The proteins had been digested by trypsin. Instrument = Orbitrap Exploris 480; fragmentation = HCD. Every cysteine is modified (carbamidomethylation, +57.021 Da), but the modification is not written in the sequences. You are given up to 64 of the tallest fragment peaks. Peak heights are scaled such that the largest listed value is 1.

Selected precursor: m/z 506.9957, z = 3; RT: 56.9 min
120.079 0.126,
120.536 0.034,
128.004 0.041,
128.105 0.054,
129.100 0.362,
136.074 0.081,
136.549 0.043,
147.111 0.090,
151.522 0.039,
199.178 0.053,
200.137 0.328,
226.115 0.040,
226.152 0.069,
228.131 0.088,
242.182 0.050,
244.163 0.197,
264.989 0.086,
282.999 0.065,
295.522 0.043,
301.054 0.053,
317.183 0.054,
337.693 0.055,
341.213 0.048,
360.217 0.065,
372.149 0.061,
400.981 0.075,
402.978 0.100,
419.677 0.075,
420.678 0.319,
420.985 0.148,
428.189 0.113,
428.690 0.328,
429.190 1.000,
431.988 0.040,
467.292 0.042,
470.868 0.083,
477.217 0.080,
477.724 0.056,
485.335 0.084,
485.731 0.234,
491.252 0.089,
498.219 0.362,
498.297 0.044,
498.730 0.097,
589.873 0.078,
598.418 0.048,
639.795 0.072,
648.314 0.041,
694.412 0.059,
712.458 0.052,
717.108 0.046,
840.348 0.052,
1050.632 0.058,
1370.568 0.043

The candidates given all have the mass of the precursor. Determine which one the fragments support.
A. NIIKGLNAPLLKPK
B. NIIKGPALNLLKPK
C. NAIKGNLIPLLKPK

B
Matches among the b and y ions: 6 for A, 8 for B and 3 for C.

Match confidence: 99%
Marked peaks:
129.100: y1-H2O
147.111: y1
200.137: a2
226.152: b4-H2O^2
228.131: b2
244.163: y2
341.213: b3
485.335: y4
589.873: y11^2
598.418: y5
694.412: b7
712.458: y6